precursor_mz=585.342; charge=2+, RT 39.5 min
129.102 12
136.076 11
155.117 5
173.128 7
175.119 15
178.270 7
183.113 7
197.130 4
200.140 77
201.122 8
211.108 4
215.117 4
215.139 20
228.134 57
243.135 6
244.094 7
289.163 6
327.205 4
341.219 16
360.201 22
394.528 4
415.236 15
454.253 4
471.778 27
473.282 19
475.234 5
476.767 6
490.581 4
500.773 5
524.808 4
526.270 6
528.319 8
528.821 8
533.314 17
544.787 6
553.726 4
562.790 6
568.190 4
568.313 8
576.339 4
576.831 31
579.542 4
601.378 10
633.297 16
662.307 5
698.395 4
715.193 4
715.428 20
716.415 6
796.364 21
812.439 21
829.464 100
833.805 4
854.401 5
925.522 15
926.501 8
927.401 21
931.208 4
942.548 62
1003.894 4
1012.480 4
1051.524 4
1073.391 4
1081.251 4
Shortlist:
- NLINNKIANR | 99%
PTMs: none
Formula: C49H88N18O15
Theoretical neutral mass: 1168.6677 Da
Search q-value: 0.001
Protein match: 26S proteasome non-ATPase regulatory subunit 7 (PSMD7, P51665)
Position in protein: 274-283
Taxon: Homo sapiens
Measured neutral mass: 1168.669 Da
Order not fixed by the main ion series: none
Peaks accounted for:
129.102 12 n/a
136.076 11 n/a
155.117 5 n/a
173.128 7 n/a
175.119 15 y1
178.270 7 n/a
183.113 7 n/a
197.130 4 n/a
200.140 77 a2
201.122 8 n/a
211.108 4 b2-NH3
215.117 4 n/a
215.139 20 n/a
228.134 57 b2
243.135 6 n/a
244.094 7 n/a
289.163 6 y2
327.205 4 n/a
341.219 16 b3
360.201 22 y3
394.528 4 n/a
415.236 15 y7²⁺
454.253 4 n/a
471.778 27 y8²⁺
473.282 19 y4
475.234 5 n/a
476.767 6 n/a
490.581 4 n/a
500.773 5 n/a
524.808 4 n/a
526.270 6 n/a
528.319 8 y9²⁺
528.821 8 y9²⁺ iso1
533.314 17 n/a
544.787 6 n/a
553.726 4 n/a
562.790 6 n/a
568.190 4 n/a
568.313 8 n/a
576.339 4 precursor-H2O²⁺
576.831 31 precursor-NH3²⁺
579.542 4 n/a
601.378 10 y5
633.297 16 n/a
662.307 5 n/a
698.395 4 y6-NH3
715.193 4 n/a
715.428 20 n/a
716.415 6 n/a
796.364 21 n/a
812.439 21 y7-NH3
829.464 100 y7
833.805 4 n/a
854.401 5 n/a
925.522 15 y8-NH3
926.501 8 n/a
927.401 21 n/a
931.208 4 n/a
942.548 62 y8
1003.894 4 n/a
1012.480 4 n/a
1051.524 4 n/a
1073.391 4 n/a
1081.251 4 n/a

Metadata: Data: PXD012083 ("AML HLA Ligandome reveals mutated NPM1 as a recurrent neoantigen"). Sample organism: Homo sapiens. Recorded for this sample: clinical group: acute myeloid leukemia; extract: HLA-bound peptides (immunoprecipitation). No digest: the peptides were measured without adding a protease. How were the ions fragmented? By HCD.